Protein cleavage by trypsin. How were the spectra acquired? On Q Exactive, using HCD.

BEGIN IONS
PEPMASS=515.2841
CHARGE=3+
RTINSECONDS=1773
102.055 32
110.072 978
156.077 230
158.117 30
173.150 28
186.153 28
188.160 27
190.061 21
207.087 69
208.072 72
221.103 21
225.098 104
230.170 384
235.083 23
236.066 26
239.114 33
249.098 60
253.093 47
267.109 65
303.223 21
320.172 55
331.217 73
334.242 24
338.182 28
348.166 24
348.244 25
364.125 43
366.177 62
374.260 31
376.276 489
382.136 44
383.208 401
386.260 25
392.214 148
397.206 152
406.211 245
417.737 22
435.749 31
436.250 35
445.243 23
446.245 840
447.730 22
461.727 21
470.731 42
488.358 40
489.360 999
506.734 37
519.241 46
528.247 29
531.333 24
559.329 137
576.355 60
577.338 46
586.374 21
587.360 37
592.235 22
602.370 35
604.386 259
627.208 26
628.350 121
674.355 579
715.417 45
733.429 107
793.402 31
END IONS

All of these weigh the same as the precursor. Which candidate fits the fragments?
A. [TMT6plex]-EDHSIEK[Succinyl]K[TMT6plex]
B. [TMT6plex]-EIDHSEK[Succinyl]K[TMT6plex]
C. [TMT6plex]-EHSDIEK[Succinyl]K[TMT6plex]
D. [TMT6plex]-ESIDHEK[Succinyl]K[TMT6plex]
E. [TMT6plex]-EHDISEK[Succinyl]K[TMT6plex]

The answer is [TMT6plex]-ESIDHEK[Succinyl]K[TMT6plex], option D.

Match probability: 90%
Identified fragments: imm. H = 110.072 | b_2 = 446.245 | b_4 = 674.355 | y_1 = 376.276 | tag ion = 230.170 | y_2 = 604.386 | b_5(2+) = 406.211 | b_5-H2O(2+) = 397.206 | b_3 = 559.329 | y_3 = 733.429 | internal DH-CO = 225.098 | a_1 = 331.217 | internal HE = 267.109 | internal IDH = 366.177 | internal HE-H2O = 249.098 | internal DH = 253.093 | y_3-H2O = 715.417 | internal DHE = 382.136 | internal DHE-H2O = 364.125 | b_6(2+) = 470.731 | y_2-NH3 = 587.360 | internal HE-CO = 239.114 | imm. E = 102.055 | b_5-H2O = 793.402 | y_4(2+) = 435.749 | a_3 = 531.333 | y_2-H2O = 586.374 | b_6-H2O(2+) = 461.727